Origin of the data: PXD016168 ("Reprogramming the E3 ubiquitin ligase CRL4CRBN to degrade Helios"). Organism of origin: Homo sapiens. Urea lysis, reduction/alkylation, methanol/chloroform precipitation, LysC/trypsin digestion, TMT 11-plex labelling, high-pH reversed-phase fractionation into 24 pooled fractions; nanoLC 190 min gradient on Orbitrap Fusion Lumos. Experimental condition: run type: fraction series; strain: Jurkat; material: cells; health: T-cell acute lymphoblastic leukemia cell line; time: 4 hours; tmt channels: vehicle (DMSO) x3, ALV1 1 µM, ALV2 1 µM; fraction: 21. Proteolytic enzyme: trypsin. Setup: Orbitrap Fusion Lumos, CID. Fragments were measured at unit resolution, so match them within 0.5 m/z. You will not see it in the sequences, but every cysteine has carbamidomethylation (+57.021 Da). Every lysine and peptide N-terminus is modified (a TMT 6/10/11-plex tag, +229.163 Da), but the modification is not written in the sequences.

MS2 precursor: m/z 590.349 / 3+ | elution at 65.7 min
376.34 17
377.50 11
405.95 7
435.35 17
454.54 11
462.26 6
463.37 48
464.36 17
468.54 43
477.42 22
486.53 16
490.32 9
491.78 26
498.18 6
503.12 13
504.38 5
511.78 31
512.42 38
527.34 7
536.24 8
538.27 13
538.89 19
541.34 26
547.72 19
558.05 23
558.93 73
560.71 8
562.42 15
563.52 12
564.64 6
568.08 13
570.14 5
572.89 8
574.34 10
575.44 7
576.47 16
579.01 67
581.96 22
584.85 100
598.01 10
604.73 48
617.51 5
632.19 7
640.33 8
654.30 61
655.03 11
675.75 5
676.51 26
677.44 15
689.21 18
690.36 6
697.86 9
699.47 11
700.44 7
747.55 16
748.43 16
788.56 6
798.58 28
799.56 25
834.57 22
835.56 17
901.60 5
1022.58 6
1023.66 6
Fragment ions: 376.34 -> y1 +K; 463.37 -> y2 +S; 562.42 -> y3 +V; 676.51 -> y4 +N; 747.55 -> y5 +A; 834.57 -> y6 +S; 486.53 -> y7(2+) +H; 699.47 -> b4; 798.58 -> b5 +V; 468.54 -> b6(2+) +H; 1022.58 -> b7 +S; 511.78 -> b7(2+); 547.72 -> b8(2+) +A; 604.73 -> b9(2+) +N; 654.30 -> b10(2+) +V; 464.36 -> y2 13C
Best candidate: ELLNVHSANVSK
Chance of being right: 99%
Chemical formula: C72[13C]8H135N19[15N]2O23
Share of listed intensity explained: 35%
Bond coverage: 8 of 11
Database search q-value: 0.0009
From protein: Abnormal spindle-like microcephaly-associated protein (ASPM, Q8IZT6)
Taxon: Homo sapiens